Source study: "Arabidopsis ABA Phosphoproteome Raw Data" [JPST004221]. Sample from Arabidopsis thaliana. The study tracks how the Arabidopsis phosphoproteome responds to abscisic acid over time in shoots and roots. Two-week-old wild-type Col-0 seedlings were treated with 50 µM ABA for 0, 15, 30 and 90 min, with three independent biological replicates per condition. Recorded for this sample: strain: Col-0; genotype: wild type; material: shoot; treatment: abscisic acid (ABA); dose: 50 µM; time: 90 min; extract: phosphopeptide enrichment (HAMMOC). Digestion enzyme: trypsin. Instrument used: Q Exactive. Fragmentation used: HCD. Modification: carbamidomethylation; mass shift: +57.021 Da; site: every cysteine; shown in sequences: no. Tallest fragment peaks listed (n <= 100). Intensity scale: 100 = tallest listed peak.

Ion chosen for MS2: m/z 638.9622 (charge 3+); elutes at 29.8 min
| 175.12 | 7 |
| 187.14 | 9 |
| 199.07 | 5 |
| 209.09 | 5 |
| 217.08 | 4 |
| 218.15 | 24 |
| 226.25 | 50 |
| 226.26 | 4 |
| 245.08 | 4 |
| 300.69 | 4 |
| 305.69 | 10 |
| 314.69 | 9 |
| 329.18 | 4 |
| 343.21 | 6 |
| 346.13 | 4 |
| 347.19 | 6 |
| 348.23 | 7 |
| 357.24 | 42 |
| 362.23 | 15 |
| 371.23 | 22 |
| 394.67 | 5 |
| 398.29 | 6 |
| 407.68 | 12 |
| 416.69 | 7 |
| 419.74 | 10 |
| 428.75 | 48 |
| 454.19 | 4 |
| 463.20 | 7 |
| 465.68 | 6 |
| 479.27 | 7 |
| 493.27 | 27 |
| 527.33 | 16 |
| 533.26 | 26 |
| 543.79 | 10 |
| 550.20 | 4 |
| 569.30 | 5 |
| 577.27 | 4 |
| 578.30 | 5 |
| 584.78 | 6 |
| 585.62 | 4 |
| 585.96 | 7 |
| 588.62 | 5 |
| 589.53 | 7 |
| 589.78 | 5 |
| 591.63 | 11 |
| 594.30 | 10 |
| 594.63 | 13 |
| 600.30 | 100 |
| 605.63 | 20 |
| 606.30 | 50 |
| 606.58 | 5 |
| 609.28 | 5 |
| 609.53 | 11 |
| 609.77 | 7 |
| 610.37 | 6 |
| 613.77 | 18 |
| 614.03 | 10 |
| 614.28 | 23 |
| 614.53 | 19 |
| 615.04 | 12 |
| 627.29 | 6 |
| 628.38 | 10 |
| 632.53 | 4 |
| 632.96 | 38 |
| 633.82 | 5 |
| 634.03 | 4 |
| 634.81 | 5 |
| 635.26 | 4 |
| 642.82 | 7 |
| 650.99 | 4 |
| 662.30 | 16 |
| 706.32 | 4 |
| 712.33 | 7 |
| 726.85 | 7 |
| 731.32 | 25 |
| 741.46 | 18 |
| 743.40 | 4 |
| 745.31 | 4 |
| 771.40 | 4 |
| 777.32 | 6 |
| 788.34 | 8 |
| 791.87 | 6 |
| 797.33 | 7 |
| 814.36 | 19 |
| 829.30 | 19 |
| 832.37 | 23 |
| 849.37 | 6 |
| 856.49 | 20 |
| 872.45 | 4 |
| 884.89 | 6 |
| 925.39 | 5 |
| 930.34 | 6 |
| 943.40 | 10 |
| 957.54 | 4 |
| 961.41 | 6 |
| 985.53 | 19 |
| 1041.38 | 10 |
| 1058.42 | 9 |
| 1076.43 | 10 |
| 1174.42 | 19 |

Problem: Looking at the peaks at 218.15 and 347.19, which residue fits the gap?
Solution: Difference 129.04, in line with glutamate (E) (residue mass 129.04).

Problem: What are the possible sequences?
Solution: RKLETLDETS[+79.9663]EGEEAK
Conf.: almost certain, 99%

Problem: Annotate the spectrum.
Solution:
m/z 217.08: int. DE-CO
m/z 218.15: y(2)
m/z 245.08: int. DE
m/z 305.69: b(5)-H2O²⁺
m/z 314.69: b(5)²⁺
m/z 329.18: y(3)-H2O
m/z 346.13: int. DET
m/z 347.19: y(3)
m/z 362.23: b(6)-H2O²⁺
m/z 371.23: b(6)²⁺
m/z 398.29: b(3)
m/z 416.69: y(8)-H3PO4²⁺
m/z 419.74: b(7)-H2O²⁺
m/z 428.75: b(7)²⁺
m/z 465.68: y(8)²⁺
m/z 493.27: b(8)²⁺
m/z 527.33: b(4)
m/z 533.26: y(5)
m/z 543.79: b(9)²⁺
m/z 578.30: b(10)-H3PO4²⁺
m/z 606.30: precursor-H3PO4³⁺
m/z 610.37: b(5)-H2O
m/z 627.29: b(10)²⁺
m/z 628.38: b(5)
m/z 632.96: precursor-H2O³⁺
m/z 642.82: b(11)-H3PO4²⁺
m/z 662.30: y(6)
m/z 731.32: y(7)-H3PO4
m/z 741.46: b(6)
m/z 829.30: y(7)
m/z 832.37: y(8)-H3PO4
m/z 849.37: b(14)²⁺
m/z 856.49: b(7)
m/z 884.89: b(15)²⁺
m/z 930.34: y(8)
m/z 957.54: a(8)
m/z 961.41: y(9)-H3PO4
m/z 985.53: b(8)
m/z 1041.38: y(9)-H2O
m/z 1076.43: y(10)-H3PO4
m/z 1174.42: y(10)

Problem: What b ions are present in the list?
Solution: b3, b4, b5, b6, b7, b8, b9, b10, b14 and b15.

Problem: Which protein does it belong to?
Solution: U1-type domain-containing protein (Q8LFS1), residues 176 to 191 (shared; other genes: 2).

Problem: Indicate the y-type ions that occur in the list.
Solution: y2, y3, y5, y6, y7, y8 and y10.

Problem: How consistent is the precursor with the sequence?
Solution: Theory gives m/z 638.9613; the error is then +1.5 ppm.